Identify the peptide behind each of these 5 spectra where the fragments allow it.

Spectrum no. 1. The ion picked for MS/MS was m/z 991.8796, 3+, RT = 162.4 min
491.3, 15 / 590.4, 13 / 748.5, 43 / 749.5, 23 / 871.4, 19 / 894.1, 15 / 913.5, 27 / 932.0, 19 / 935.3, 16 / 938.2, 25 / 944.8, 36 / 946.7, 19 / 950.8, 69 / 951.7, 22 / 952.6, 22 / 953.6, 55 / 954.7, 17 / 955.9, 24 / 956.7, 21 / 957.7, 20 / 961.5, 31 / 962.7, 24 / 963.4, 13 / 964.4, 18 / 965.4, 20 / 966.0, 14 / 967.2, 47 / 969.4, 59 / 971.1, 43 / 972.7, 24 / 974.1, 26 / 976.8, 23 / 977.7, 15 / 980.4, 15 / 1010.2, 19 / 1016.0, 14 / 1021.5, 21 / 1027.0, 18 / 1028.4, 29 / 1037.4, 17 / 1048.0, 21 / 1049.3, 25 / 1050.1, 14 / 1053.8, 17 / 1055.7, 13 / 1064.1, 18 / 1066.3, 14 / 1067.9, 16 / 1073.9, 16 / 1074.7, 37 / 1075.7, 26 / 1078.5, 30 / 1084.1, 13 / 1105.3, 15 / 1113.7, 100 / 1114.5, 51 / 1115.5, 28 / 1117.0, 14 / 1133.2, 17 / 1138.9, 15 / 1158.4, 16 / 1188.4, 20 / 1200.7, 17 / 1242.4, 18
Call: [TMT6plex]-GVPQIEVTFDIDAN[Deamidated]GILNVSAVDK[TMT6plex]
How sure: favoured
Fragment ions:
491.3, 15 [y2+] / 590.4, 13 [y3+] / 748.5, 43 [y5+] / 749.5, 23 [y5+ 13C] / 871.4, 19 [?] / 894.1, 15 [b15++] / 913.5, 27 [?] / 932.0, 19 [?] / 935.3, 16 [?] / 938.2, 25 [?] / 944.8, 36 [?] / 946.7, 19 [?] / 950.8, 69 [b16++] / 951.7, 22 [?] / 952.6, 22 [?] / 953.6, 55 [?] / 954.7, 17 [?] / 955.9, 24 [?] / 956.7, 21 [?] / 957.7, 20 [?] / 961.5, 31 [y7+] / 962.7, 24 [y7+ 13C] / 963.4, 13 [?] / 964.4, 18 [?] / 965.4, 20 [?] / 966.0, 14 [?] / 967.2, 47 [?] / 969.4, 59 [?] / 971.1, 43 [?] / 972.7, 24 [?] / 974.1, 26 [?] / 976.8, 23 [?] / 977.7, 15 [?] / 980.4, 15 [?] / 1010.2, 19 [?] / 1016.0, 14 [?] / 1021.5, 21 [?] / 1027.0, 18 [?] / 1028.4, 29 [?] / 1037.4, 17 [?] / 1048.0, 21 [?] / 1049.3, 25 [?] / 1050.1, 14 [?] / 1053.8, 17 [b8+] / 1055.7, 13 [?] / 1064.1, 18 [b18++] / 1066.3, 14 [?] / 1067.9, 16 [?] / 1073.9, 16 [?] / 1074.7, 37 [y8+] / 1075.7, 26 [y8+ 13C] / 1078.5, 30 [?] / 1084.1, 13 [?] / 1105.3, 15 [?] / 1113.7, 100 [b19++] / 1114.5, 51 [?] / 1115.5, 28 [?] / 1117.0, 14 [?] / 1133.2, 17 [?] / 1138.9, 15 [?] / 1158.4, 16 [?] / 1188.4, 20 [?] / 1200.7, 17 [b9+] / 1242.4, 18 [b22++]

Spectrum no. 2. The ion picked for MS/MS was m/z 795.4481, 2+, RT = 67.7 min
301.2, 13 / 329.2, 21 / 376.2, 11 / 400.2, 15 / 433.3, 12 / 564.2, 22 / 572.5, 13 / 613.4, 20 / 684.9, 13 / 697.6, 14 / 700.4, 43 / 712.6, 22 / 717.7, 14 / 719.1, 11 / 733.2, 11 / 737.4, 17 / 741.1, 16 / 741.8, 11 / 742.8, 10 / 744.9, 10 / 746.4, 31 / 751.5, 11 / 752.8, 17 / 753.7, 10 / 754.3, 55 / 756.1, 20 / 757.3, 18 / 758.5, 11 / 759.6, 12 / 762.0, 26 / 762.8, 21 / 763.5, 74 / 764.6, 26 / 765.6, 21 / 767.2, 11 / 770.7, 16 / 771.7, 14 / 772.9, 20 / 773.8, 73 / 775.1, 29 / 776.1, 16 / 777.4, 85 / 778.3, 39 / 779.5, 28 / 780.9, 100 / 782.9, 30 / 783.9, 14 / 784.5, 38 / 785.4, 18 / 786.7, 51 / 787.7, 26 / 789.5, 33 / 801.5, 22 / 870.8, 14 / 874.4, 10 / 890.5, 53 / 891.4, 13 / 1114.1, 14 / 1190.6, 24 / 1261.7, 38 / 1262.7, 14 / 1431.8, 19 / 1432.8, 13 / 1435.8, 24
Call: [TMT6plex]-VAGNETPGASTK[TMT6plex]
How sure: secure
PTMs: a TMT 6/10/11-plex tag on the N-terminus and a TMT 6/10/11-plex tag on K12
Molecular formula: C62[13C]8H118N16[15N]2O23
Order not shown by the fragments: G3-E5, P7-A9, S10-T11
Fragment ions:
301.2, 13 [a1+] / 329.2, 21 [b1+] / 376.2, 11 [y1+] / 400.2, 15 [b2+] / 433.3, 12 [?] / 564.2, 22 [y3+] / 572.5, 13 [?] / 613.4, 20 [?] / 684.9, 13 [?] / 697.6, 14 [?] / 700.4, 43 [b5+] / 712.6, 22 [?] / 717.7, 14 [?] / 719.1, 11 [?] / 733.2, 11 [?] / 737.4, 17 [?] / 741.1, 16 [?] / 741.8, 11 [?] / 742.8, 10 [?] / 744.9, 10 [?] / 746.4, 31 [?] / 751.5, 11 [?] / 752.8, 17 [?] / 753.7, 10 [?] / 754.3, 55 [?] / 756.1, 20 [?] / 757.3, 18 [?] / 758.5, 11 [?] / 759.6, 12 [?] / 762.0, 26 [?] / 762.8, 21 [?] / 763.5, 74 [?] / 764.6, 26 [?] / 765.6, 21 [?] / 767.2, 11 [?] / 770.7, 16 [?] / 771.7, 14 [?] / 772.9, 20 [?] / 773.8, 73 [?] / 775.1, 29 [?] / 776.1, 16 [?] / 777.4, 85 [?] / 778.3, 39 [?] / 779.5, 28 [?] / 780.9, 100 [?] / 782.9, 30 [?] / 783.9, 14 [?] / 784.5, 38 [?] / 785.4, 18 [?] / 786.7, 51 [precursor-H2O++] / 787.7, 26 [?] / 789.5, 33 [y6+] / 801.5, 22 [b6+] / 870.8, 14 [?] / 874.4, 10 [?] / 890.5, 53 [y7+] / 891.4, 13 [y7+ 13C] / 1114.1, 14 [?] / 1190.6, 24 [y10+] / 1261.7, 38 [y11+] / 1262.7, 14 [y11+ 13C] / 1431.8, 19 [?] / 1432.8, 13 [?] / 1435.8, 24 [?]

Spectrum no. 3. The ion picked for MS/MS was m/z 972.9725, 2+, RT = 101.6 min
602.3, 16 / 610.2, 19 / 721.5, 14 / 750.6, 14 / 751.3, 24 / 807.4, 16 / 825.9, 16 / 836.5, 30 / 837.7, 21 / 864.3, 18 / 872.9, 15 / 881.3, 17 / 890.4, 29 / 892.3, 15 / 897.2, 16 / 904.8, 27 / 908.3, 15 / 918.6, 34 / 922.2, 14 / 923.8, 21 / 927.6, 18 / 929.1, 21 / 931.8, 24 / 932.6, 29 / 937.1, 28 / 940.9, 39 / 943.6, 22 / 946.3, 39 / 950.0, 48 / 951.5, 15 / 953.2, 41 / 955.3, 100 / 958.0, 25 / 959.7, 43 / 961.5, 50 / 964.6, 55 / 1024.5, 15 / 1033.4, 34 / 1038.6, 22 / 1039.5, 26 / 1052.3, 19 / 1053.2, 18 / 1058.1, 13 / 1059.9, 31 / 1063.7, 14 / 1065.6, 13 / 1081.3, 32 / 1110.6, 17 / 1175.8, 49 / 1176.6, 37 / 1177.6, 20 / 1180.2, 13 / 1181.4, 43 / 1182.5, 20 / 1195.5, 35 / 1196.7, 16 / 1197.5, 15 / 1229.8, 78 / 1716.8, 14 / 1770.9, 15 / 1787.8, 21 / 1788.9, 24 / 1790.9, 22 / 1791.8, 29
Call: [TMT6plex]-GGSGGGFSASSLGGGFGGGSR
How sure: probable
PTMs: a TMT 6/10/11-plex tag on the N-terminus
Molecular formula: C78[13C]4H126N25[15N]O29
Order not shown by the fragments: G1-G6, F7-S8, G13-S20
Fragment ions:
602.3, 16 [b6+] / 610.2, 19 [?] / 721.5, 14 [a7+] / 750.6, 14 [?] / 751.3, 24 [y9+] / 807.4, 16 [?] / 825.9, 16 [?] / 836.5, 30 [b8+] / 837.7, 21 [b8+ 13C] / 864.3, 18 [y10+] / 872.9, 15 [?] / 881.3, 17 [?] / 890.4, 29 [?] / 892.3, 15 [?] / 897.2, 16 [?] / 904.8, 27 [?] / 908.3, 15 [?] / 918.6, 34 [?] / 922.2, 14 [?] / 923.8, 21 [?] / 927.6, 18 [?] / 929.1, 21 [?] / 931.8, 24 [?] / 932.6, 29 [?] / 937.1, 28 [?] / 940.9, 39 [?] / 943.6, 22 [?] / 946.3, 39 [?] / 950.0, 48 [?] / 951.5, 15 [y11+] / 953.2, 41 [?] / 955.3, 100 [?] / 958.0, 25 [?] / 959.7, 43 [?] / 961.5, 50 [?] / 964.6, 55 [?] / 1024.5, 15 [?] / 1033.4, 34 [?] / 1038.6, 22 [y12+] / 1039.5, 26 [?] / 1052.3, 19 [?] / 1053.2, 18 [?] / 1058.1, 13 [?] / 1059.9, 31 [?] / 1063.7, 14 [?] / 1065.6, 13 [?] / 1081.3, 32 [?] / 1110.6, 17 [?] / 1175.8, 49 [?] / 1176.6, 37 [?] / 1177.6, 20 [?] / 1180.2, 13 [?] / 1181.4, 43 [?] / 1182.5, 20 [?] / 1195.5, 35 [?] / 1196.7, 16 [?] / 1197.5, 15 [?] / 1229.8, 78 [?] / 1716.8, 14 [?] / 1770.9, 15 [b20+] / 1787.8, 21 [?] / 1788.9, 24 [?] / 1790.9, 22 [?] / 1791.8, 29 [?]

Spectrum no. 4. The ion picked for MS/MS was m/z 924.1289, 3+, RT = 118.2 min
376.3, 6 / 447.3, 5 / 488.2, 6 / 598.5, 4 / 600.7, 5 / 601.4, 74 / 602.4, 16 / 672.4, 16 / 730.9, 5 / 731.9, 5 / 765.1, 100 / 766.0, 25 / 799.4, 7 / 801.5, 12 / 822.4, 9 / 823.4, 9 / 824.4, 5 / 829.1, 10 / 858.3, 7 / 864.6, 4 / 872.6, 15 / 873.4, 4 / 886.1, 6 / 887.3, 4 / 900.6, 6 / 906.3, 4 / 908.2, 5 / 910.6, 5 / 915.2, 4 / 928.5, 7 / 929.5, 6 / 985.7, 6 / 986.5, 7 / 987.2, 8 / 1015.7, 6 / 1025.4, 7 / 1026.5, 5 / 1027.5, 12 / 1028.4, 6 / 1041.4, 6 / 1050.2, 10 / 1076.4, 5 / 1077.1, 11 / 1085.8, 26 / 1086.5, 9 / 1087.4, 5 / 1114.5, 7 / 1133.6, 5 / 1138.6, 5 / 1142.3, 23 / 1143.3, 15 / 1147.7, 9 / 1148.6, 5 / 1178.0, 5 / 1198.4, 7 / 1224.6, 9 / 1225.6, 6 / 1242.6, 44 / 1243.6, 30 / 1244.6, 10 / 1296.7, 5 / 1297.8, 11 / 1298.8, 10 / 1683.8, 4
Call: TDVTAPDVEVSQPGMEVDVEAPGAK[TMT6plex]
How sure: secure
PTMs: a TMT 6/10/11-plex tag on K25
Molecular formula: C115[13C]4H193N28[15N]O44S
Order not shown by the fragments: T1-A5, P6-V8, P13-V17, P22-G23
Fragment ions:
376.3, 6 [y1+] / 447.3, 5 [y2+] / 488.2, 6 [b5+] / 598.5, 4 [?] / 600.7, 5 [?] / 601.4, 74 [y4+] / 602.4, 16 [y4+ 13C] / 672.4, 16 [y5+] / 730.9, 5 [?] / 731.9, 5 [?] / 765.1, 100 [y13++] / 766.0, 25 [?] / 799.4, 7 [b8+] / 801.5, 12 [y6+] / 822.4, 9 [?] / 823.4, 9 [?] / 824.4, 5 [?] / 829.1, 10 [y14++ or b16++] / 858.3, 7 [?] / 864.6, 4 [?] / 872.6, 15 [y15++] / 873.4, 4 [?] / 886.1, 6 [?] / 887.3, 4 [?] / 900.6, 6 [y7+] / 906.3, 4 [?] / 908.2, 5 [?] / 910.6, 5 [?] / 915.2, 4 [?] / 928.5, 7 [b9+] / 929.5, 6 [b9+ 13C] / 985.7, 6 [b19++] / 986.5, 7 [y17++] / 987.2, 8 [?] / 1015.7, 6 [y8+] / 1025.4, 7 [?] / 1026.5, 5 [?] / 1027.5, 12 [b10+] / 1028.4, 6 [b10+ 13C] / 1041.4, 6 [?] / 1050.2, 10 [b20++] / 1076.4, 5 [?] / 1077.1, 11 [?] / 1085.8, 26 [b21++] / 1086.5, 9 [a11+] / 1087.4, 5 [?] / 1114.5, 7 [b11+] / 1133.6, 5 [?] / 1138.6, 5 [?] / 1142.3, 23 [y20++] / 1143.3, 15 [?] / 1147.7, 9 [?] / 1148.6, 5 [?] / 1178.0, 5 [?] / 1198.4, 7 [?] / 1224.6, 9 [b12-H2O+] / 1225.6, 6 [?] / 1242.6, 44 [b12+] / 1243.6, 30 [b12+ 13C] / 1244.6, 10 [?] / 1296.7, 5 [?] / 1297.8, 11 [?] / 1298.8, 10 [?] / 1683.8, 4 [?]

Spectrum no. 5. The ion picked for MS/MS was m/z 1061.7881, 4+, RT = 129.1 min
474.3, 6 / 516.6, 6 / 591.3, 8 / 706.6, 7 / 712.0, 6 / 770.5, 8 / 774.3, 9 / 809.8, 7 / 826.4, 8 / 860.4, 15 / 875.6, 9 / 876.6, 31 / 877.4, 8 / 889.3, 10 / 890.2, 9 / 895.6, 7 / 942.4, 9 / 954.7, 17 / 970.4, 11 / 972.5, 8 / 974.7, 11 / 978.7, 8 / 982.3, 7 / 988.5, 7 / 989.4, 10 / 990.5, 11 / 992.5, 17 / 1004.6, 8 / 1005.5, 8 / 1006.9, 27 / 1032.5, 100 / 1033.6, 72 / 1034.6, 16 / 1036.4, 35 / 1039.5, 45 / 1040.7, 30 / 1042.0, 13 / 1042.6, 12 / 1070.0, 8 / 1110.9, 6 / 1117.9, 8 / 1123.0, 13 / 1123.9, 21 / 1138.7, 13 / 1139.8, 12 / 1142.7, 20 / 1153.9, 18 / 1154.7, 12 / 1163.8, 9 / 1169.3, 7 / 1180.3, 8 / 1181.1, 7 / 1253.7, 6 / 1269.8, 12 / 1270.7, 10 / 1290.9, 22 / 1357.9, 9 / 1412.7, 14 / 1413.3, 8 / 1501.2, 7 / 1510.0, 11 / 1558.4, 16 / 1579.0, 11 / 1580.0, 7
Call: [TMT6plex]-YGPQYGHPPPPPPPPEYGPHADSPVLMVYGLDQSK[TMT6plex] via the M+1 peak
How sure: favoured
Fragment ions:
474.3, 6 [?] / 516.6, 6 [?] / 591.3, 8 [y3+] / 706.6, 7 [y4+] / 712.0, 6 [?] / 770.5, 8 [?] / 774.3, 9 [?] / 809.8, 7 [?] / 826.4, 8 [?] / 860.4, 15 [b22+++] / 875.6, 9 [?] / 876.6, 31 [y6+] / 877.4, 8 [?] / 889.3, 10 [b23+++] / 890.2, 9 [?] / 895.6, 7 [b6+] / 942.4, 9 [?] / 954.7, 17 [b25+++] / 970.4, 11 [?] / 972.5, 8 [?] / 974.7, 11 [?] / 978.7, 8 [?] / 982.3, 7 [?] / 988.5, 7 [?] / 989.4, 10 [?] / 990.5, 11 [?] / 992.5, 17 [b26+++] / 1004.6, 8 [?] / 1005.5, 8 [?] / 1006.9, 27 [y26+++] / 1032.5, 100 [b7+] / 1033.6, 72 [b7+ 13C] / 1034.6, 16 [?] / 1036.4, 35 [?] / 1039.5, 45 [y7+] / 1040.7, 30 [y7+ 13C] / 1042.0, 13 [?] / 1042.6, 12 [?] / 1070.0, 8 [?] / 1110.9, 6 [?] / 1117.9, 8 [?] / 1123.0, 13 [?] / 1123.9, 21 [?] / 1138.7, 13 [y8+] / 1139.8, 12 [?] / 1142.7, 20 [?] / 1153.9, 18 [y19++] / 1154.7, 12 [?] / 1163.8, 9 [?] / 1169.3, 7 [?] / 1180.3, 8 [b31+++] / 1181.1, 7 [?] / 1253.7, 6 [?] / 1269.8, 12 [y9+] / 1270.7, 10 [y9+ 13C] / 1290.9, 22 [?] / 1357.9, 9 [?] / 1412.7, 14 [y24++] / 1413.3, 8 [?] / 1501.2, 7 [?] / 1510.0, 11 [?] / 1558.4, 16 [?] / 1579.0, 11 [y12+] / 1580.0, 7 [y12+ 13C]

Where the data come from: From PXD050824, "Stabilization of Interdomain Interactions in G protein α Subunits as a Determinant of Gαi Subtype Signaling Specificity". The sample under study is from Homo sapiens. Proteins were subjected to digestion with trypsin. Fragmentation was carried out by CID, with Orbitrap Fusion as the instrument. Expect fragment mass errors of up to 0.5 m/z.